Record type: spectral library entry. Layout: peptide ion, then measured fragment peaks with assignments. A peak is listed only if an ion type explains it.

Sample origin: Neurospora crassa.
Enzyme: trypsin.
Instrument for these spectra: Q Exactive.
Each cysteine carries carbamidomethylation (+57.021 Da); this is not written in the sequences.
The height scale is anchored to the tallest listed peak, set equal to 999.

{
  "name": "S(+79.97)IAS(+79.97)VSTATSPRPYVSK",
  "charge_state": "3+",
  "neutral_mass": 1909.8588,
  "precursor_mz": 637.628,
  "peakList": [[129.103, 999, "y(1)-18"], [130.087, 408, "y(1)-17"], [136.076, 251, "immonium Y"], [147.113, 686, "y(1)"], [183.113, 241, "b(2)-98"], [234.146, 352, "y(2)"], [253.095, 335, "a(2)"], [254.150, 427, "b(3)-98"], [647.345, 348, "y(12)^2"], [846.494, 181, "y(7)"], [933.516, 188, "y(8)"], [1034.567, 210, "y(9)"], [1105.595, 142, "y(10)"]]
}
Assignment confidence: fairly high
Other possibilities: S(+79.97)IASVS(+79.97)TATSPRPYVSK [very low]